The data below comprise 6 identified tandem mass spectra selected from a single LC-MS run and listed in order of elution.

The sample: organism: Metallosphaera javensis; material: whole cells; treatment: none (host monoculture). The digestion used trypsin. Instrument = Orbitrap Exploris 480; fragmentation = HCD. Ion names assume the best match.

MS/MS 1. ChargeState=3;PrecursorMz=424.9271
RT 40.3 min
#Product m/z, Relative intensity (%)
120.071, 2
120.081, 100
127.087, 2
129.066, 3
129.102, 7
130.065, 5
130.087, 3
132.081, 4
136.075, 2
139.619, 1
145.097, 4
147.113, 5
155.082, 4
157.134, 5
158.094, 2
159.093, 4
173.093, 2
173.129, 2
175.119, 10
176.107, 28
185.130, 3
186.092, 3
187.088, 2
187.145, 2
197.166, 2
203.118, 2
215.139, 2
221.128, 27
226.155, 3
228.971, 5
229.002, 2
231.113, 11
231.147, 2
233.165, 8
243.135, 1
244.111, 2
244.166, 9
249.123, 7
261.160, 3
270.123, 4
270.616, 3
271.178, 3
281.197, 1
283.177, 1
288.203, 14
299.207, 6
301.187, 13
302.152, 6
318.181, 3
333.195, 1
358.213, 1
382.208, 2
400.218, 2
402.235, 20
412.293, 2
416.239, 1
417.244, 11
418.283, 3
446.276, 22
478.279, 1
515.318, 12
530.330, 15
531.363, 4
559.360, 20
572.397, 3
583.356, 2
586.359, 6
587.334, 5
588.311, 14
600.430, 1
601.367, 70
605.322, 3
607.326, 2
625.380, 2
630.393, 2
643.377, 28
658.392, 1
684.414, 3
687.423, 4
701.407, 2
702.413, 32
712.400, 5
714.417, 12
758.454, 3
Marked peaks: 147.113 (y_1); 244.166 (y_2); 301.187 (y_3); 402.235 (y_4); 515.318 (y_5); 586.359 (y_6); 643.377 (y_7); 714.417 (y_8); 299.207 (b_3); 446.276 (b_4); 559.360 (b_5); 630.393 (b_6); 687.423 (b_7); 758.454 (b_8); 129.102 (y_1-H2O); 130.087 (y_1-NH3); 226.155 (y_2-H2O); 283.177 (y_3-H2O); 281.197 (b_3-H2O); 271.178 (b_5-H2O²⁺); 478.279 (b_10-NH3²⁺); 418.283 (a_4); 531.363 (a_5); 127.087 (int(GP-CO)); 129.066 (int(AG)); 155.082 (int(GP)); 157.134 (int(LA-CO)); 185.130 (int(LA)); 187.145 (int(IT-CO)); 215.139 (int(IT)); 233.165 (int(IF-CO)); 261.160 (int(IF)); 318.181 (int(GIF)); 120.081 (immonium F)
Best candidate: KGIFLAGAITGPK
Confidence: firm, 99%
Modifications: none
Calculated monoisotopic mass: 1271.7602 Da

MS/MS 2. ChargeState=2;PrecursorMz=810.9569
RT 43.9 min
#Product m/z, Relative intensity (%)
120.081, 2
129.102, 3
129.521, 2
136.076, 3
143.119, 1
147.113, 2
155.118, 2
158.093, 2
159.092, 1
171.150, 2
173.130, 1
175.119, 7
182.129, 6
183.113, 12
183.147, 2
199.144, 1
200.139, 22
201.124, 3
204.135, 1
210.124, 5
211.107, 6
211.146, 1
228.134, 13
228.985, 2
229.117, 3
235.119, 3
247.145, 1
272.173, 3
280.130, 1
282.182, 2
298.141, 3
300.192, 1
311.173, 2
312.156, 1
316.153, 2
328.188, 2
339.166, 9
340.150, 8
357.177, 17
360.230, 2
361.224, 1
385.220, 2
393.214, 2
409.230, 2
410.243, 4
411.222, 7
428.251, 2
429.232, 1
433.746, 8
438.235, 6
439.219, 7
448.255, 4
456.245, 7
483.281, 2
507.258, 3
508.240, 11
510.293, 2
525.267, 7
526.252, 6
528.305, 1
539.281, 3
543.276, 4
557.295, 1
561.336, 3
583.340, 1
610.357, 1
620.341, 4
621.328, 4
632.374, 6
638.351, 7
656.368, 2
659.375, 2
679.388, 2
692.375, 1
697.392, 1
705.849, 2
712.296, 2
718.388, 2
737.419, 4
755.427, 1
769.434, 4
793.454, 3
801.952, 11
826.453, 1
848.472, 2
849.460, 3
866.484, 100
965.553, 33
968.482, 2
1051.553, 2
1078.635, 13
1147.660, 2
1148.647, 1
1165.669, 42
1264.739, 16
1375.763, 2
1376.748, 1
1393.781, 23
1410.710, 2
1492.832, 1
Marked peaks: 175.119 (y_1); 361.224 (y_3); 448.255 (y_4); 561.336 (y_5); 632.374 (y_6); 769.434 (y_7); 385.220 (y_7²⁺); 866.484 (y_8); 433.746 (y_8²⁺); 965.553 (y_9); 483.281 (y_9²⁺); 1078.635 (y_10); 1165.669 (y_11); 583.340 (y_11²⁺); 1264.739 (y_12); 1393.781 (y_13); 697.392 (y_13²⁺); 228.134 (b_2); 357.177 (b_3); 456.245 (b_4); 543.276 (b_5); 656.368 (b_6); 755.427 (b_7); 158.093 (y_1-NH3); 848.472 (y_8-H2O); 849.460 (y_8-NH3); 1147.660 (y_11-H2O); 1148.647 (y_11-NH3); 1375.763 (y_13-H2O); 1376.748 (y_13-NH3); 210.124 (b_2-H2O); 211.107 (b_2-NH3); 339.166 (b_3-H2O); 340.150 (b_3-NH3); 438.235 (b_4-H2O); 439.219 (b_4-NH3); 525.267 (b_5-H2O); 526.252 (b_5-NH3); 638.351 (b_6-H2O); 737.419 (b_7-H2O); 200.139 (a_2); 428.251 (a_4); 801.952 (p-H2O²⁺); 173.130 (int(SI-CO)); 183.113 (int(SI-H2O)); 201.124 (int(SI)); 229.117 (int(VE)); 235.119 (int(PH)); 282.182 (int(VSI-H2O)); 298.141 (int(EVS-H2O)); 300.192 (int(VSI)); 316.153 (int(EVS)); 328.188 (int(VEV)); 429.232 (int(EVSI))
Best candidate: QVEVSIVPHAISSVR
Confidence: firm, 99%
Modifications: none
Calculated monoisotopic mass: 1619.8995 Da

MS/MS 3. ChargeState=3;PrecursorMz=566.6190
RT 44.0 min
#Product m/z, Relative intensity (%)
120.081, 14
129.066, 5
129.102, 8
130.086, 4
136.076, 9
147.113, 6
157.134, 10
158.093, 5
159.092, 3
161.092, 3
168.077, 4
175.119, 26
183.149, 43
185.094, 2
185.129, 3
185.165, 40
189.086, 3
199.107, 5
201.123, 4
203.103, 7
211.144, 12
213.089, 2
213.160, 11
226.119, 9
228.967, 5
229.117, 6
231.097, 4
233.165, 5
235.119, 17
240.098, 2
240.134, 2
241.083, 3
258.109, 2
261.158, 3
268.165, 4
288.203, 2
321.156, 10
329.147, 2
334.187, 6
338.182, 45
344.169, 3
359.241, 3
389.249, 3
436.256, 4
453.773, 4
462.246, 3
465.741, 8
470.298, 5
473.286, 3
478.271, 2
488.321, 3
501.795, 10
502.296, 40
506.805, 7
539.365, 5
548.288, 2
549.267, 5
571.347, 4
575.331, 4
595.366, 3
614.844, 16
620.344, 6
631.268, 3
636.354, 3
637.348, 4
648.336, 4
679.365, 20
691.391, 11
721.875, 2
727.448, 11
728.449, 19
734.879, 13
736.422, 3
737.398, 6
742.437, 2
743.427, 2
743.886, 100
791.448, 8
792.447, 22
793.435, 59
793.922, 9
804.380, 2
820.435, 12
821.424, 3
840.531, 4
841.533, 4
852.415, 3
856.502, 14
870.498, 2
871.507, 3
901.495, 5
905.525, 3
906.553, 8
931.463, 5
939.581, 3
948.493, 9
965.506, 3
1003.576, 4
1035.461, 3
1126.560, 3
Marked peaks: 175.119 (y_1); 288.203 (y_2); 359.241 (y_3); 595.366 (y_5); 742.437 (y_6); 870.498 (y_7); 158.093 (y_1-NH3); 120.081 (immonium F)
Best candidate: C(+57.02)PIEQAEQFHVALR
Confidence: good, 90%
Modifications: carbamidomethylation on C1
Calculated monoisotopic mass: 1696.8355 Da
Looks chimeric with: GAPIGVM(+15.99)VTLR, 2+, precursor 565.32. Ions: 129.066 (b_2); 226.119 (b_3); 389.249 (y_3); 488.321 (y_4); 791.448 (y_7)

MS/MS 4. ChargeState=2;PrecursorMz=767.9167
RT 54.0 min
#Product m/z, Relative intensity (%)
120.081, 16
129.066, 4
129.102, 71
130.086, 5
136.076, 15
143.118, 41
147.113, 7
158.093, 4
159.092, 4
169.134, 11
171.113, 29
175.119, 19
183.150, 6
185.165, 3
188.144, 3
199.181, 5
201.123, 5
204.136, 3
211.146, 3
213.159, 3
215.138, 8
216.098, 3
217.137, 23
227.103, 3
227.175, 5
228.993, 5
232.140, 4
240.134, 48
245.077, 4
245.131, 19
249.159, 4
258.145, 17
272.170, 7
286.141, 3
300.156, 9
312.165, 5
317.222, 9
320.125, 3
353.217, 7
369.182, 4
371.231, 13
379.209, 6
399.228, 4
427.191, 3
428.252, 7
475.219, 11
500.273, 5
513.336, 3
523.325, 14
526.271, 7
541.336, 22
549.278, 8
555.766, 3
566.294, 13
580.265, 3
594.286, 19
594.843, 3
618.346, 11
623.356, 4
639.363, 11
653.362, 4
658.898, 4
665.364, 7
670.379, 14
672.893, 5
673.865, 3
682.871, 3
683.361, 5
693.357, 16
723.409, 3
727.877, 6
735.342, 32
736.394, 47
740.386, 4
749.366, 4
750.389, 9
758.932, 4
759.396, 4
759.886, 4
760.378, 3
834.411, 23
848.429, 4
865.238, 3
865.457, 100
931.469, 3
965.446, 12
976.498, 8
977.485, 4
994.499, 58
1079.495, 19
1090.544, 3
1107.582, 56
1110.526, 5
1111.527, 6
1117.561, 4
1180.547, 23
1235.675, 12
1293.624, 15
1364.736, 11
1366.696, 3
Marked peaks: 175.119 (y_1); 232.140 (y_2); 379.209 (y_3); 526.271 (y_4); 639.363 (y_5); 865.457 (y_7); 994.499 (y_8); 1107.582 (y_9); 1235.675 (y_10); 618.346 (y_10²⁺); 1364.736 (y_11); 682.871 (y_11²⁺); 171.113 (b_2); 300.156 (b_3); 428.252 (b_4); 541.336 (b_5); 670.379 (b_6); 158.093 (y_1-NH3); 848.429 (y_7-NH3); 976.498 (y_8-H2O); 977.485 (y_8-NH3); 1090.544 (y_9-NH3); 673.865 (y_11-H2O²⁺); 523.325 (b_5-H2O); 143.118 (a_2); 513.336 (a_5); 759.396 (p-NH3²⁺); 227.103 (int(EP)); 240.134 (int(EK-H2O)); 258.145 (int(EK)); 353.217 (int(EKL-H2O)); 371.231 (int(EKL)); 500.273 (int(EKLE)); 120.081 (immonium F)
Best candidate: AVEKLEPELFFGR
Confidence: firm, 99%
Modifications: none
Calculated monoisotopic mass: 1533.8191 Da

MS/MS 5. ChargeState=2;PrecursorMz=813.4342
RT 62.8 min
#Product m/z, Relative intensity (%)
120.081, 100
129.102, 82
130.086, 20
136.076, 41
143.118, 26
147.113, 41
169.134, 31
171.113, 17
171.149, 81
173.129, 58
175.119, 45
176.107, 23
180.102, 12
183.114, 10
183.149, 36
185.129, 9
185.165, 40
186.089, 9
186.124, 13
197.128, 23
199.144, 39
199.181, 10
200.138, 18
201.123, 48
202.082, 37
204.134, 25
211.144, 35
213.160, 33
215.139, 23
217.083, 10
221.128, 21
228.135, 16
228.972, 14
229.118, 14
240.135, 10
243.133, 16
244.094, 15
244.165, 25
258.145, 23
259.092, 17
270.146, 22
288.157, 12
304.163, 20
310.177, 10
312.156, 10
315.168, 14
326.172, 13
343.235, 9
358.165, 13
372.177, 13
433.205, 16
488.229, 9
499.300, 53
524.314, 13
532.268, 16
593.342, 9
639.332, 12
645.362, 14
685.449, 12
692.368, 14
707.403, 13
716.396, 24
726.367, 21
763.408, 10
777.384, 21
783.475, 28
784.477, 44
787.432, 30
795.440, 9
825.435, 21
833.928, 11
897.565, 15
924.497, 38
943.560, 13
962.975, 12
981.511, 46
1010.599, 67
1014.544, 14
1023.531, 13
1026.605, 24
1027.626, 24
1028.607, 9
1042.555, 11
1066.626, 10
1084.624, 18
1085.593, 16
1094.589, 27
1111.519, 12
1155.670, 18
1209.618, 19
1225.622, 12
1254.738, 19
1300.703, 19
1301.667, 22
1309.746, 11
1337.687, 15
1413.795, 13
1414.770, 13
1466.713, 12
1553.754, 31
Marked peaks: 147.113 (y_1); 310.177 (y_2); 524.314 (y_4); 639.332 (y_5); 726.367 (y_6); 825.435 (y_7); 924.497 (y_8); 1225.622 (y_11); 201.123 (b_2); 288.157 (b_3); 129.102 (y_1-H2O); 130.086 (y_1-NH3); 183.114 (b_2-H2O); 270.146 (b_3-H2O); 173.129 (a_2); 136.076 (immonium Y)
Best candidate: SISLSDVVVSDTIYK
Confidence: firm, 99%
Modifications: none
Calculated monoisotopic mass: 1624.8560 Da
Looks chimeric with: VVSNIEEISEQDLGHAALVEER, 3+, precursor 813.08. Ions: 175.119 (y_1); 199.144 (b_2); 304.163 (y_2); 433.205 (y_3); 716.396 (y_6); 787.432 (y_7); 981.511 (y_9); 1094.589 (y_10); 1209.618 (y_11); 1337.687 (y_12); 1553.754 (y_14)

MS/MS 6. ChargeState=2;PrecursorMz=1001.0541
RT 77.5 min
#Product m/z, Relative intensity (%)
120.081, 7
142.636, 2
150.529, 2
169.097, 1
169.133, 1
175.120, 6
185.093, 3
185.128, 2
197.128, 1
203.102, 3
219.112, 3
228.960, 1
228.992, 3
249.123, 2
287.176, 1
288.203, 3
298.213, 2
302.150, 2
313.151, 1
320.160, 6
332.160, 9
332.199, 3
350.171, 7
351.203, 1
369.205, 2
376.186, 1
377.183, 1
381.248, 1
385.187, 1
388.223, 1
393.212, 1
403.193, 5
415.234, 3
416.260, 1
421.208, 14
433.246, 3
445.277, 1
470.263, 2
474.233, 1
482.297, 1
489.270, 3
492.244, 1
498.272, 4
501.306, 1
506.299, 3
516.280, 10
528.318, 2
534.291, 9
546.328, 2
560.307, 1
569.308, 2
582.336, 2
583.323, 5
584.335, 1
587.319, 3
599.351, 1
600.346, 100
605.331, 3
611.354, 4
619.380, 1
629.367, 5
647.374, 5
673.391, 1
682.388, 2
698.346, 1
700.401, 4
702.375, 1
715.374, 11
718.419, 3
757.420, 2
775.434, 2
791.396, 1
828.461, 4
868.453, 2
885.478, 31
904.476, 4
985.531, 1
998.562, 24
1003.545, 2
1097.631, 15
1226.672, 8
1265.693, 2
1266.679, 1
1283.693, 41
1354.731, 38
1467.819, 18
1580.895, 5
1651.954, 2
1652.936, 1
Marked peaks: 600.346 (y_5); 715.374 (y_6); 828.461 (y_7); 885.478 (y_8); 998.562 (y_9); 1097.631 (y_10); 1226.672 (y_11); 1283.693 (y_12); 1354.731 (y_13); 1467.819 (y_14); 1580.895 (y_15); 1651.954 (y_16); 203.102 (b_2); 350.171 (b_3); 421.208 (b_4); 534.291 (b_5); 647.374 (b_6); 718.419 (b_7); 775.434 (b_8); 904.476 (b_9); 1003.545 (b_10); 582.336 (y_5-H2O); 583.323 (y_5-NH3); 698.346 (y_6-NH3); 868.453 (y_8-NH3); 605.331 (y_11-NH3²⁺); 1265.693 (y_12-H2O); 1266.679 (y_12-NH3); 185.093 (b_2-H2O); 332.160 (b_3-H2O); 403.193 (b_4-H2O); 516.280 (b_5-H2O); 629.367 (b_6-H2O); 700.401 (b_7-H2O); 757.420 (b_8-H2O); 985.531 (b_10-H2O); 506.299 (a_5); 185.128 (int(AL)); 219.112 (int(FA)); 249.123 (int(TF)); 298.213 (int(ALL)); 332.199 (int(FAL)); 433.246 (int(TFAL)); 120.081 (immonium F)
Best candidate: TTFALLAGEVLGIDPNEIK
Confidence: good, 90%
Modifications: none
Calculated monoisotopic mass: 2000.0830 Da